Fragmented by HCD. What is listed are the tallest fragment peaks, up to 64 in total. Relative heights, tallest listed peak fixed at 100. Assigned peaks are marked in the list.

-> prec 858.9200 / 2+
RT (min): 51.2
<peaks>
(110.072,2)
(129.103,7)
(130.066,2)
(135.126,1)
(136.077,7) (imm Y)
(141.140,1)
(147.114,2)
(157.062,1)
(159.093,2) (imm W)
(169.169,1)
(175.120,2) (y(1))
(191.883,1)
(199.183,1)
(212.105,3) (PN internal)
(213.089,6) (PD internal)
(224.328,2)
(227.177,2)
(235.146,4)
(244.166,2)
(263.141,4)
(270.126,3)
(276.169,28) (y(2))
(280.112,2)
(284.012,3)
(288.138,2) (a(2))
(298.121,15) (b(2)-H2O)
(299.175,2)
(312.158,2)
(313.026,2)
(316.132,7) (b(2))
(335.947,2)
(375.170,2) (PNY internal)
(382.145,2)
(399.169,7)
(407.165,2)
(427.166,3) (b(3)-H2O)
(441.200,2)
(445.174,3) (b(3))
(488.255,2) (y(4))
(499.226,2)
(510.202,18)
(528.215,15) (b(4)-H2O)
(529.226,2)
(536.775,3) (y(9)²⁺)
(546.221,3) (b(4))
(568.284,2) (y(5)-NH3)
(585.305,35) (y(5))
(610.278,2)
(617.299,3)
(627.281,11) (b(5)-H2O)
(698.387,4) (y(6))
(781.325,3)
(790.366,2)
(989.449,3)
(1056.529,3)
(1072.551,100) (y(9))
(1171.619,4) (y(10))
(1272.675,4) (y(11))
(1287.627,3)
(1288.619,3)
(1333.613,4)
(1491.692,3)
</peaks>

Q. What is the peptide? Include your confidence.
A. EWETVPNYLPPDTR, confident, 99%

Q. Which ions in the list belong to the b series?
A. b2, b3 and b4.

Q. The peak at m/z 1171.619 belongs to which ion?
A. m/z 1171.619 is identified as y(10), representing the last 10 residues (VPNYLPPDTR), charge 1+.

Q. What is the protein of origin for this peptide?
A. rRNA methyltransferase 3, mitochondrial (MRM3, Q9HC36), residues 270 to 283.